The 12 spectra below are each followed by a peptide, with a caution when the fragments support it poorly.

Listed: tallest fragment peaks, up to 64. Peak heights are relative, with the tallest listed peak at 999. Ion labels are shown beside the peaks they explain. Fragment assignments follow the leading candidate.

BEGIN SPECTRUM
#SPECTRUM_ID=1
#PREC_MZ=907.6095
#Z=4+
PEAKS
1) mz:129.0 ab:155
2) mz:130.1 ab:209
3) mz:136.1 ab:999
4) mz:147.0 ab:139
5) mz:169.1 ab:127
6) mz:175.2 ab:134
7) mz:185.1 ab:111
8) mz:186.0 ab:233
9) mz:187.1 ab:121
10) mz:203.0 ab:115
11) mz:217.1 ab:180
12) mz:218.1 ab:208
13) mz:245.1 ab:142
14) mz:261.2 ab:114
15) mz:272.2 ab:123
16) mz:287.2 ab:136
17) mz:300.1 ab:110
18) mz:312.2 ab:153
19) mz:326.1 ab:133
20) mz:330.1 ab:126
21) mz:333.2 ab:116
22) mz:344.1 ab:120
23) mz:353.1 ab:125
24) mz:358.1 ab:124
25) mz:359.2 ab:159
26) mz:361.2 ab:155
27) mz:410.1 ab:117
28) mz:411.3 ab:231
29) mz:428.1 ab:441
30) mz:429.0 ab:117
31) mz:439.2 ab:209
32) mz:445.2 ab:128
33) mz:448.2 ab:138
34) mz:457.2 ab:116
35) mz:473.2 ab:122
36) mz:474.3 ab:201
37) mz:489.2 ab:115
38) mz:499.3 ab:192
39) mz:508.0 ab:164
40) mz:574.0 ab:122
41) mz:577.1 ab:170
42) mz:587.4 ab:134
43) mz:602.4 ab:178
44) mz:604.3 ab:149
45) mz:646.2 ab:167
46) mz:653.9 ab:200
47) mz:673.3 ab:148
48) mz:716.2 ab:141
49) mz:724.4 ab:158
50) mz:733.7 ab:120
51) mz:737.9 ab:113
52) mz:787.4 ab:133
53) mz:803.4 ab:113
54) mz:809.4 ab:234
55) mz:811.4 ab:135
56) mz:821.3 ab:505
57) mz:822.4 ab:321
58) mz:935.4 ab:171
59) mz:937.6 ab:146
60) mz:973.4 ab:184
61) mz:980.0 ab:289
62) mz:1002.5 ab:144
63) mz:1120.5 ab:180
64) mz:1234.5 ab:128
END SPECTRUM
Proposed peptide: not identified
Observed mass: 3626.409 Da

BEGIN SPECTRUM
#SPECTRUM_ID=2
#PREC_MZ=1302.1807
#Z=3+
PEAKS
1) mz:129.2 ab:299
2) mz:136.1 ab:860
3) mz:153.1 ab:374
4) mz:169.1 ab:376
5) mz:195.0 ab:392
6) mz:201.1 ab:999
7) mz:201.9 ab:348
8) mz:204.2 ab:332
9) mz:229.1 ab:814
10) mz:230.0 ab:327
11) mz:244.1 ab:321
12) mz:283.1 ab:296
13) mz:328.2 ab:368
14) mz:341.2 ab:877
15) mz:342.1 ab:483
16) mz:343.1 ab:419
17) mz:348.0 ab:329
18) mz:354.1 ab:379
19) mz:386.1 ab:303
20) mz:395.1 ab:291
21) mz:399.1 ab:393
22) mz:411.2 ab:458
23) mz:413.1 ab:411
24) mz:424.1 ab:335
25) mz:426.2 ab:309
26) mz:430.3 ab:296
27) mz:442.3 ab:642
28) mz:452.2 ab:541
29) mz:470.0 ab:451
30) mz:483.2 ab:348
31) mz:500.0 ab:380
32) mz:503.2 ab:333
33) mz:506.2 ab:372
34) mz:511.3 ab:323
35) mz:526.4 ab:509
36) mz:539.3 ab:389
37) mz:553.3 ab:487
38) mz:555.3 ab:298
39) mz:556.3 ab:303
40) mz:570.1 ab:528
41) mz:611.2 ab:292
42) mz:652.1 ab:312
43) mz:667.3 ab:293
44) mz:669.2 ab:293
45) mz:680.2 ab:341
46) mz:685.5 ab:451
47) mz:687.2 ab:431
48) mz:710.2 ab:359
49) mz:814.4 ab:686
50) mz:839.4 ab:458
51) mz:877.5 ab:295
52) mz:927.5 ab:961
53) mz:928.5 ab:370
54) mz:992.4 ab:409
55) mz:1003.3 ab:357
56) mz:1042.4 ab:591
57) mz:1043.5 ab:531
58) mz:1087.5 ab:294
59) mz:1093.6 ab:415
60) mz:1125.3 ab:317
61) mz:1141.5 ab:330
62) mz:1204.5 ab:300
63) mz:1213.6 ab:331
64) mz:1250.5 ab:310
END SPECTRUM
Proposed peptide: no peptide assigned
Observed mass: 3903.520 Da

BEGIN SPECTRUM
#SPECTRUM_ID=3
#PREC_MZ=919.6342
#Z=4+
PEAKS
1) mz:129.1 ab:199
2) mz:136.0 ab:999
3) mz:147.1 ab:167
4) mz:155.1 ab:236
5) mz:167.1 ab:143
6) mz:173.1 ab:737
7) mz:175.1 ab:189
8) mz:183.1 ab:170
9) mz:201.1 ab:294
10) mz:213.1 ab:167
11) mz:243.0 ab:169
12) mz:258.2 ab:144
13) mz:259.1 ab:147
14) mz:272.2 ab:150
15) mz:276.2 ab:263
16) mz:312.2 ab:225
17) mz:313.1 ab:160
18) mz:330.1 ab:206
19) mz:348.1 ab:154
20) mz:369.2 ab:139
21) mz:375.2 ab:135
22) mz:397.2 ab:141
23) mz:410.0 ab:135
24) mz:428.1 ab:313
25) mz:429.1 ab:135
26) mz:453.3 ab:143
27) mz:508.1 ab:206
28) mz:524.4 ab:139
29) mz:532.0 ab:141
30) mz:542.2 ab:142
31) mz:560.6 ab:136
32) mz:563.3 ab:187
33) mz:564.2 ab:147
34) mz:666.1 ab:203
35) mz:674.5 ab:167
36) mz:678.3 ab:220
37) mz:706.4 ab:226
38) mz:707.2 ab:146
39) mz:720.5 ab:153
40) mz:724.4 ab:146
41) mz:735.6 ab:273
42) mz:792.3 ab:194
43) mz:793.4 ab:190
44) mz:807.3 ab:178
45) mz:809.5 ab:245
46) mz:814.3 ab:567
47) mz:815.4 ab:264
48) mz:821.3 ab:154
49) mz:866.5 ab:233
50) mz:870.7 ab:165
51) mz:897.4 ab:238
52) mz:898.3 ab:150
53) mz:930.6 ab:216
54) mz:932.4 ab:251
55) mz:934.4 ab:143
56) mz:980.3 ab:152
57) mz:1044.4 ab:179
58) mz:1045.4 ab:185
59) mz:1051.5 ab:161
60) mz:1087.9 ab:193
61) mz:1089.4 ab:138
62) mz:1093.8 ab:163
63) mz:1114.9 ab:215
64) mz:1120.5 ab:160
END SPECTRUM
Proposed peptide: no peptide assigned
Observed mass: 3674.508 Da

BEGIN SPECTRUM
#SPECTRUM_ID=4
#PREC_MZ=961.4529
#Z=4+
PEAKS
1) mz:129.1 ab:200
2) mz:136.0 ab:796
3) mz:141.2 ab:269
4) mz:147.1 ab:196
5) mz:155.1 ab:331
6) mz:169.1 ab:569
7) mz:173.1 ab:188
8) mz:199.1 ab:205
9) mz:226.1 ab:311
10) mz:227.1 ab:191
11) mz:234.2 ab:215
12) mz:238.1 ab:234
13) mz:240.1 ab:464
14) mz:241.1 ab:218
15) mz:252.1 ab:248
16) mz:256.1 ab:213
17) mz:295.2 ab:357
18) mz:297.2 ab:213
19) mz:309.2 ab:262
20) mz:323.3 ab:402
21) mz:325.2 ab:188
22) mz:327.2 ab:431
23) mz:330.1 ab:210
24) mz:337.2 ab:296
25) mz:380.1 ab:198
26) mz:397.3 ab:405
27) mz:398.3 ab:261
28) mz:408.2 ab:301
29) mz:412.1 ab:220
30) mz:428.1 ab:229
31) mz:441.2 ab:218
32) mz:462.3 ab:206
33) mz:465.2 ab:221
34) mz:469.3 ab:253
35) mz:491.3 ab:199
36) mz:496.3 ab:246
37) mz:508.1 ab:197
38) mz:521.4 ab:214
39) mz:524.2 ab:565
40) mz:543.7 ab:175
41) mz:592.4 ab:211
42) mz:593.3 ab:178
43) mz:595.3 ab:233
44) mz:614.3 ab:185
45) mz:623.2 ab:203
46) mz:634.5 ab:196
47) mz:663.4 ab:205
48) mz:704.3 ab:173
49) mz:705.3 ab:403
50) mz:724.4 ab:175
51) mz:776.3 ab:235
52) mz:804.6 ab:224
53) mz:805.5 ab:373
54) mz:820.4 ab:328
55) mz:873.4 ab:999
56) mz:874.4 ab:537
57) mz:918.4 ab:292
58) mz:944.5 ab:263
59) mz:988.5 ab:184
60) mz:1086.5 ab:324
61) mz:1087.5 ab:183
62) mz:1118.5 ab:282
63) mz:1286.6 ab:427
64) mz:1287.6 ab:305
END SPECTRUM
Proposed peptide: unassigned
Observed mass: 3841.782 Da

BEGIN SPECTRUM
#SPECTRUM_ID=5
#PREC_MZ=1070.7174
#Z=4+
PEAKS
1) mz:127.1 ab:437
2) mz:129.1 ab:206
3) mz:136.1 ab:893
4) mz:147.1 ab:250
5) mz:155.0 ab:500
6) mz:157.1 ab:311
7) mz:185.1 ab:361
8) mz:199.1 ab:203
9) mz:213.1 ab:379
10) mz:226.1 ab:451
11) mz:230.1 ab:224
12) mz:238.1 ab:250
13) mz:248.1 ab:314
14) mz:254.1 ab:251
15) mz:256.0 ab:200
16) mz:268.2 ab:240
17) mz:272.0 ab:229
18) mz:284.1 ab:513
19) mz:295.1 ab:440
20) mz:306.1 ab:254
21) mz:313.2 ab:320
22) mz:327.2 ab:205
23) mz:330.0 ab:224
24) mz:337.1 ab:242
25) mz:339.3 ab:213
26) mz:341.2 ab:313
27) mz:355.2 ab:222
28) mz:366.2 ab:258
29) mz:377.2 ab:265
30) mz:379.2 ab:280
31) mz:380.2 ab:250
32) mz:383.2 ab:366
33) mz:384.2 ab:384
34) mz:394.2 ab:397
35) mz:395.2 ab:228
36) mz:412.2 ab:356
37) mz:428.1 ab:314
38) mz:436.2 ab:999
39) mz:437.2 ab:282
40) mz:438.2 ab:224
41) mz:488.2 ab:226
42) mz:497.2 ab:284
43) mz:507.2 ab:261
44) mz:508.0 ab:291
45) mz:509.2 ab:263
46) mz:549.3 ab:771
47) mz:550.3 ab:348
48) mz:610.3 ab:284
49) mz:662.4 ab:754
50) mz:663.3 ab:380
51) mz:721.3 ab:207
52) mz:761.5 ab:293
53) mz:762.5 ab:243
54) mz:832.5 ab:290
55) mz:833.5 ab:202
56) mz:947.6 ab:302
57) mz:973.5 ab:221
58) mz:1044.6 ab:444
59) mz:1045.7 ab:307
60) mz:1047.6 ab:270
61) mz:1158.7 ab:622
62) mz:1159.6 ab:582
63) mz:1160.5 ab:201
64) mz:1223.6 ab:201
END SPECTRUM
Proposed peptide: unidentified
Observed mass: 4278.840 Da

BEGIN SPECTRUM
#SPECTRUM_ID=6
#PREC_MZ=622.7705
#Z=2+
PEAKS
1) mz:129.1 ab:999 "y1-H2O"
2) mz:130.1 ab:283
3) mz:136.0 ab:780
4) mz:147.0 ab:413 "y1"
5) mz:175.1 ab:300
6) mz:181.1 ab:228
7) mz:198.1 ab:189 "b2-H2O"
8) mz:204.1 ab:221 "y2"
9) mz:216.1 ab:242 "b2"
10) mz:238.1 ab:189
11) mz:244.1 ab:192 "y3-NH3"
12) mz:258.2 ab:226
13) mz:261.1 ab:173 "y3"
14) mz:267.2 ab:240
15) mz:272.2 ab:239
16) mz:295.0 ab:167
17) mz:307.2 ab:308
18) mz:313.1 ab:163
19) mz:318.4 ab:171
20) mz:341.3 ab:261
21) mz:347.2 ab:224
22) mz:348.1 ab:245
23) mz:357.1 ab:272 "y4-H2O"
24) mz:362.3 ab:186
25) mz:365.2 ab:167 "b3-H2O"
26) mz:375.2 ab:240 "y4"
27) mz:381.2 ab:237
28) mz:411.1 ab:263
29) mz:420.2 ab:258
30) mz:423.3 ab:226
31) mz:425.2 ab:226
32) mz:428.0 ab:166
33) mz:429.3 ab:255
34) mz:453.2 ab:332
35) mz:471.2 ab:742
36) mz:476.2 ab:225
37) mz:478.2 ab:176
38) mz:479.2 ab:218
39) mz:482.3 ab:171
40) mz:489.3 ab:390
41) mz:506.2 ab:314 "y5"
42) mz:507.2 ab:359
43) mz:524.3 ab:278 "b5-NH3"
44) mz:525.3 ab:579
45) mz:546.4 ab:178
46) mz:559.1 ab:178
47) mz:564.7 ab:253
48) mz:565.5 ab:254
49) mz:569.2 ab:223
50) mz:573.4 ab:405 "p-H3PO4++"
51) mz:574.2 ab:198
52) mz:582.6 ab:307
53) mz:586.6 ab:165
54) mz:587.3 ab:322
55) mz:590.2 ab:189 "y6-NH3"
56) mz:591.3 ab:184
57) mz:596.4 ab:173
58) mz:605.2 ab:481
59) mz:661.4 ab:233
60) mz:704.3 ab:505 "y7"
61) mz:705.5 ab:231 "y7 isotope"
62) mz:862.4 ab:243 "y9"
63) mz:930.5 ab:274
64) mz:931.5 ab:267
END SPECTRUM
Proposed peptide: KSS[+79.9663]GTPTMNGGK, 75% / KSSGT[+79.9663]PTMNGGK, 15% / KS[+79.9663]SGTPTMNGGK, 5%
Species: Mus musculus; Observed mass: 1243.526 Da

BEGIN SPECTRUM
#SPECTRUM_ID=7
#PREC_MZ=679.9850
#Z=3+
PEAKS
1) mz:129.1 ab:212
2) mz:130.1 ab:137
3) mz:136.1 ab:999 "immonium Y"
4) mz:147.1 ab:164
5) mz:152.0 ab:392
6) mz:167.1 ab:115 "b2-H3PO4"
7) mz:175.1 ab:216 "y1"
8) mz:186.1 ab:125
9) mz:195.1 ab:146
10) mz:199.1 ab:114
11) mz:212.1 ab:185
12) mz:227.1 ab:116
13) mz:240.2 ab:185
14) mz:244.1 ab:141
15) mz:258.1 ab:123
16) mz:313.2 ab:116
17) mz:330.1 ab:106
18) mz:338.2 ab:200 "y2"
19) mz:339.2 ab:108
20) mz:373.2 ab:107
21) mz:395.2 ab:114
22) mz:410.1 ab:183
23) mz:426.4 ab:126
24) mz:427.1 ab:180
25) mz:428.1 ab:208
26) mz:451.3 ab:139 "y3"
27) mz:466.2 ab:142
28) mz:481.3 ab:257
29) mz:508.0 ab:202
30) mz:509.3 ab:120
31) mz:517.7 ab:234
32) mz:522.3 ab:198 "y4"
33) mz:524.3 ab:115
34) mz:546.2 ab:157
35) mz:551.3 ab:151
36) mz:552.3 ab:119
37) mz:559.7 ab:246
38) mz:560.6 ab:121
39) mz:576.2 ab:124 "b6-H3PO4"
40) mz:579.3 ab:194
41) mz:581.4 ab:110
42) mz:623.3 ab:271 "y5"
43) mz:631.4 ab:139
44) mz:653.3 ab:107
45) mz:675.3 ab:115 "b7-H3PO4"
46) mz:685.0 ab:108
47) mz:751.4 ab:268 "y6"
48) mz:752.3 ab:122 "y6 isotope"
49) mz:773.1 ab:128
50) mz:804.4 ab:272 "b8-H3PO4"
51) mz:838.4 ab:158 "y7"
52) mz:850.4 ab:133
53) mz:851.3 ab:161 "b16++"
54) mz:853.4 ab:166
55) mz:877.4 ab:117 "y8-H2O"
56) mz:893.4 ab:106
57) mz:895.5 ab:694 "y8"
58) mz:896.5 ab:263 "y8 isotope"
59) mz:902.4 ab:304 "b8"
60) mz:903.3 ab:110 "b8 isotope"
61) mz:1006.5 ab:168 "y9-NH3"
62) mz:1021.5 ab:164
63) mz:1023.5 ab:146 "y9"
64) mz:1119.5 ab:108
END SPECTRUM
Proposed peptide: S[+79.9663]PNHGTVELQGSQTALYR, 95%
Cleavages seen: 10 of 17; Species: Mus musculus; Observed mass: 2036.933 Da

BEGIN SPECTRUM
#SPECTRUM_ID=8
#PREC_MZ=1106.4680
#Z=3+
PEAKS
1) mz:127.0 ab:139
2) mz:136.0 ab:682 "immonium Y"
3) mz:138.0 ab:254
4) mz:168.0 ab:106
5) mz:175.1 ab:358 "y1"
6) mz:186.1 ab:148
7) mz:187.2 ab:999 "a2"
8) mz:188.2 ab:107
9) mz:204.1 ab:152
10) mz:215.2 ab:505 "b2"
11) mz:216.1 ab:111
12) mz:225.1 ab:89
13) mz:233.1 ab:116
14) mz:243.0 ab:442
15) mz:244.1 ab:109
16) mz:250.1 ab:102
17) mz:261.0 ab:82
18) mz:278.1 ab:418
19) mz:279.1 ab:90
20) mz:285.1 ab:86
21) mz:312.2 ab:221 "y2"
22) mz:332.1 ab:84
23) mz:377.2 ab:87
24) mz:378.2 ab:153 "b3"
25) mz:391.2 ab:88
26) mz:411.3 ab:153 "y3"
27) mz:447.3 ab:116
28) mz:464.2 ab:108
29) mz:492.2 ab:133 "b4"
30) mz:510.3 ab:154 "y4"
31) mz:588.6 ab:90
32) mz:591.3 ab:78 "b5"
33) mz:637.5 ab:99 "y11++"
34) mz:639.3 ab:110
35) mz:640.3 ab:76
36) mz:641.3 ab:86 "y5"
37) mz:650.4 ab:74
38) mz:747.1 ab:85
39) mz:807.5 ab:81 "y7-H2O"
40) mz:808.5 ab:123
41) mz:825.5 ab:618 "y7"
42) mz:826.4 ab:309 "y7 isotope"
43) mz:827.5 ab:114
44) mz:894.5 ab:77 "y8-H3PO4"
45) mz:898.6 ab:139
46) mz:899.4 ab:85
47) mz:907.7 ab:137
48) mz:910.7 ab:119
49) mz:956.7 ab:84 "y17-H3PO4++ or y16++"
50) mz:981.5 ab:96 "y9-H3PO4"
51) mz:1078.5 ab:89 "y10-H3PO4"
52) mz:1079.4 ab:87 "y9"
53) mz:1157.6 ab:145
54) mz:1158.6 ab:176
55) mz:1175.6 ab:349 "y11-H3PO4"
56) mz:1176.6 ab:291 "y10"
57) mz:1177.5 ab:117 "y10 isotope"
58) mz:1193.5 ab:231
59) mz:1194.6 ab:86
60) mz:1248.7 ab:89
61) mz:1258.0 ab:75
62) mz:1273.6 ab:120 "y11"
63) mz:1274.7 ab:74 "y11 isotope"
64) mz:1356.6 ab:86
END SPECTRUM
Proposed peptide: TLYNVEEEDNTPSTHFS[+79.9663]PPSS[+79.9663]PSMVVHR, 75% / TLYNVEEEDNTPS[+79.9663]THFSPPSS[+79.9663]PSMVVHR, 10% / TLYNVEEEDNTPST[+79.9663]HFSPPSS[+79.9663]PSMVVHR, 5%
Species: Mus musculus; Observed mass: 3316.382 Da

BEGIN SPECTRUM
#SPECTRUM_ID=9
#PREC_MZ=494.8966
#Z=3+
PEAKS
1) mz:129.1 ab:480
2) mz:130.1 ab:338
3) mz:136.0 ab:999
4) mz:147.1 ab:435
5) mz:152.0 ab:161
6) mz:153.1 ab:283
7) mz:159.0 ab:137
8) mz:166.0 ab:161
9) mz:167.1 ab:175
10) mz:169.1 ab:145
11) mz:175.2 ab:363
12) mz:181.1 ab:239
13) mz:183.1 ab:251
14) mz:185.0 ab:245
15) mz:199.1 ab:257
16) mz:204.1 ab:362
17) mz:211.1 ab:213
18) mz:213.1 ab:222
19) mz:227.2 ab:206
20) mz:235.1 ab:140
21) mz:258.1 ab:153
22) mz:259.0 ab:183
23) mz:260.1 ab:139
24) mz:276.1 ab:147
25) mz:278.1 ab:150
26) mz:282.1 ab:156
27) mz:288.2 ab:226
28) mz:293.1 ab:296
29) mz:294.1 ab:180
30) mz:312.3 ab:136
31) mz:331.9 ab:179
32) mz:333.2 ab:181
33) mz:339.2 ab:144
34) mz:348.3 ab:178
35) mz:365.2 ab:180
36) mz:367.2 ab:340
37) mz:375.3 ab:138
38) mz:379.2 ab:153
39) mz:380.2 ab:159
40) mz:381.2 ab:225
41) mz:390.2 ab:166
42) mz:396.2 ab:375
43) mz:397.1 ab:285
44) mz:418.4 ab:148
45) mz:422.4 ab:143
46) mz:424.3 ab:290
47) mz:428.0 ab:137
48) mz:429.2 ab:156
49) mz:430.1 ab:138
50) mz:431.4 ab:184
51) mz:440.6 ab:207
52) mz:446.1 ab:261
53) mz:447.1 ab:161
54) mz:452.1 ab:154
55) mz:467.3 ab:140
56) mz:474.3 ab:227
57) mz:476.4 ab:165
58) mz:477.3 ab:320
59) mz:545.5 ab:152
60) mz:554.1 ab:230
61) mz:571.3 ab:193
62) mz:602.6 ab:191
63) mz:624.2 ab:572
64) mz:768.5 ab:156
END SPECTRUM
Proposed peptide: no confident match
Observed mass: 1481.668 Da

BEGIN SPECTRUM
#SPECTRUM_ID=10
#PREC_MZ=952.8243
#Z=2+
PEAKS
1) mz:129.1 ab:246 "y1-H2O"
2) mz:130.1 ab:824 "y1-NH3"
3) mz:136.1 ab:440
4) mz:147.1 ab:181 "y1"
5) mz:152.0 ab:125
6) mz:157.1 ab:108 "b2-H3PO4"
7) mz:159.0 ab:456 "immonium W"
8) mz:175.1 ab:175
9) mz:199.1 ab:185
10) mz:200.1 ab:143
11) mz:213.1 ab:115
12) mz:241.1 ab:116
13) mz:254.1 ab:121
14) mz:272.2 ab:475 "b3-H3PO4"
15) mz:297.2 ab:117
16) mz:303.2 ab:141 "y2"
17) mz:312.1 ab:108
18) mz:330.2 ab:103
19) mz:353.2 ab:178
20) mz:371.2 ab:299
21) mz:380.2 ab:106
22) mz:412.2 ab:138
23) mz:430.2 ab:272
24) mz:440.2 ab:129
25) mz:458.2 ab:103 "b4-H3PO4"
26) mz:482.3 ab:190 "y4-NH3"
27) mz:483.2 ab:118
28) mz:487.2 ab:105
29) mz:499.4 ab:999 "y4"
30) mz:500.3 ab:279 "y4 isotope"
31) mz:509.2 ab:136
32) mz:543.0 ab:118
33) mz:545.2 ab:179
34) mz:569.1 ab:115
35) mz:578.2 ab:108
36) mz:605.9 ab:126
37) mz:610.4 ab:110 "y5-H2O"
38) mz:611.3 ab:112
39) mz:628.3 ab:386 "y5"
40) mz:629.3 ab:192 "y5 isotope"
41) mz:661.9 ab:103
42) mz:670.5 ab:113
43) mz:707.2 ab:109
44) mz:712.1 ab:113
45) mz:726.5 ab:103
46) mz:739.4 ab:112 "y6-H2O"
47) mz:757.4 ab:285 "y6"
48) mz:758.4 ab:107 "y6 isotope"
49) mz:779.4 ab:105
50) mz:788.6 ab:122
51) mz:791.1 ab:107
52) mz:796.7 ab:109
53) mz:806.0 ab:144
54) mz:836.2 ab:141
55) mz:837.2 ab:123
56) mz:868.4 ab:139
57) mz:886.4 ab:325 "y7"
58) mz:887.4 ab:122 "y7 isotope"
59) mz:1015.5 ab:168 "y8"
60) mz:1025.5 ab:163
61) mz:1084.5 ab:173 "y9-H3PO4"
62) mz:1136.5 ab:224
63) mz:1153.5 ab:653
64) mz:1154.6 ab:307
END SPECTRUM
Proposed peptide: SS[+79.9663]DWS[+79.9663]S[+79.9663]EEEEPVRK, 75% / S[+79.9663]SDWS[+79.9663]S[+79.9663]EEEEPVRK, 25%
Species: Mus musculus; Observed mass: 1903.634 Da

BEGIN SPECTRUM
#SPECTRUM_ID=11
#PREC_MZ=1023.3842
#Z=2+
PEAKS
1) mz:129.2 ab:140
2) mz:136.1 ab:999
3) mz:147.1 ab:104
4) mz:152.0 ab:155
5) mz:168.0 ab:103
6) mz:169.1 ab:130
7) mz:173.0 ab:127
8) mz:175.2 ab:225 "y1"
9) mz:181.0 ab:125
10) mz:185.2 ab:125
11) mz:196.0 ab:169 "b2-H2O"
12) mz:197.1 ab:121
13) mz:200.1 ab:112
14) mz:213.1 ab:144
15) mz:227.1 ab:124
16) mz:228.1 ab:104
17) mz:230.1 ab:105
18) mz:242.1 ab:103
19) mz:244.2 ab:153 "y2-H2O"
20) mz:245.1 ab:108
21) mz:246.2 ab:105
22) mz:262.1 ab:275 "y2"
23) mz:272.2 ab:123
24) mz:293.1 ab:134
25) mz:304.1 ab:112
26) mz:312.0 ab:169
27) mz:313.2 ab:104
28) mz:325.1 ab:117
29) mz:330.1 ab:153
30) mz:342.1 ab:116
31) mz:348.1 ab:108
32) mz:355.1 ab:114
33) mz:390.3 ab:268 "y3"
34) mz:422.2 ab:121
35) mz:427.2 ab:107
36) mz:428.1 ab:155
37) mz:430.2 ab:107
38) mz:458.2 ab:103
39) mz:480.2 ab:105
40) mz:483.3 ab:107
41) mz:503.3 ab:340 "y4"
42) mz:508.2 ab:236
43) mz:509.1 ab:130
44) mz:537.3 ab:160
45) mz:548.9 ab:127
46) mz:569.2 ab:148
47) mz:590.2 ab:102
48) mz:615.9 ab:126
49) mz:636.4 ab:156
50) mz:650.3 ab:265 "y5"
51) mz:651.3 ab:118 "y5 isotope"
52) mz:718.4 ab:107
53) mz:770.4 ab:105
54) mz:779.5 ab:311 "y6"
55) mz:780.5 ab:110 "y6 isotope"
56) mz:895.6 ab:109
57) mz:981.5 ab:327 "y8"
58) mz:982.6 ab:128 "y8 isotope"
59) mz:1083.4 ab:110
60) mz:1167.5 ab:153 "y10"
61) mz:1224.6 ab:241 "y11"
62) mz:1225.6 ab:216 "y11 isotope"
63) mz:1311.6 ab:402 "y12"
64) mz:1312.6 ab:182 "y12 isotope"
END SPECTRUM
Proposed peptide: VNS[+79.9663]S[+79.9663]GESGGESDEFLQSR via the M+1 peak, 75% / VNS[+79.9663]SGES[+79.9663]GGESDEFLQSR via the M+1 peak, 10% / VNSS[+79.9663]GES[+79.9663]GGESDEFLQSR via the M+1 peak, 10%
Species: Mus musculus; Observed mass: 2044.754 Da (M+1 peak)

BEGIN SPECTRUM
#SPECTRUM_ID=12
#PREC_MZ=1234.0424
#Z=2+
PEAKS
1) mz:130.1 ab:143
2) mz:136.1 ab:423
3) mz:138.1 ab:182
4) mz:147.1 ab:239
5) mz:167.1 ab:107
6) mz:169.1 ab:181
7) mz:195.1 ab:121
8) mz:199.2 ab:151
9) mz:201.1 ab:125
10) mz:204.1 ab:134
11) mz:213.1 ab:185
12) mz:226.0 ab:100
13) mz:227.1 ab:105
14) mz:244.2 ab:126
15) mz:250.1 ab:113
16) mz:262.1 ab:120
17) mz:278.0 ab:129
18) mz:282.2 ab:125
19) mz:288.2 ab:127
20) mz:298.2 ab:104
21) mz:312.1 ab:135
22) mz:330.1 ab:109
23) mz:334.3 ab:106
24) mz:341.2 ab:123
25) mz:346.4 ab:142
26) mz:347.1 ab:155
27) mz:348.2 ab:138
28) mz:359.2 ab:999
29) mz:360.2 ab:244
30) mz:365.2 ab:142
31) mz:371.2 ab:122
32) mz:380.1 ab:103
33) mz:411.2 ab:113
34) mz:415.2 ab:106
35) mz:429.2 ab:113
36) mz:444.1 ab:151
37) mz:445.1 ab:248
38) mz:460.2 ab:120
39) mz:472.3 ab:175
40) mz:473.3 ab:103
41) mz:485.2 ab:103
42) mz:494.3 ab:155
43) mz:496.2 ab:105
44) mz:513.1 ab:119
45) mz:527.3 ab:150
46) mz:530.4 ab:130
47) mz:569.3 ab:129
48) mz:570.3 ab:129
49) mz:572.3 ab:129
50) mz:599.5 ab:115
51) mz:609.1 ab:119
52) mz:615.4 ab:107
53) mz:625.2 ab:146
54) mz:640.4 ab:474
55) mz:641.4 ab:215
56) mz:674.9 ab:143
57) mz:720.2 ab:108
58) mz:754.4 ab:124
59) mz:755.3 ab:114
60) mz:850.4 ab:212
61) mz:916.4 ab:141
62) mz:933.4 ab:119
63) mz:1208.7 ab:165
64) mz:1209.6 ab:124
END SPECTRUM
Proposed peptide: no confident match
Observed mass: 2466.070 Da

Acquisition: Material from Mus musculus was analysed. Instrument for these spectra: Orbitrap Fusion Lumos. Fragments were measured at unit resolution, so match them within 0.5 m/z.